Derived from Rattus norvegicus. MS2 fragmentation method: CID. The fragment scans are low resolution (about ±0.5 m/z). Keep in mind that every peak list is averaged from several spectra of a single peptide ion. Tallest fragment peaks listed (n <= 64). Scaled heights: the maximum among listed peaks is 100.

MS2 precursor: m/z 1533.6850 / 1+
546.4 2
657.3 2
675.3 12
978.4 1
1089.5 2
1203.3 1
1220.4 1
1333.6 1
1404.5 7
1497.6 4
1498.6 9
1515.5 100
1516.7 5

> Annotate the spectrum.
675.3  y5
1404.5  y12
657.3  y5-H2O
1515.5  precursor-H2O

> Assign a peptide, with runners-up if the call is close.
EAINQGMDEELER
Probability correct: 0.99

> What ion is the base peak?
At m/z 1515.5: precursor-H2O, corresponding to the whole peptide after loss of water.

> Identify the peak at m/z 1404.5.
m/z 1404.5 is due to y12, that is, the last 12 residues (AINQGMDEELER), charge 1+.

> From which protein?
Pyruvate dehydrogenase E1 component subunit beta, mitochondrial (Pdhb, P49432), residues 37 to 49.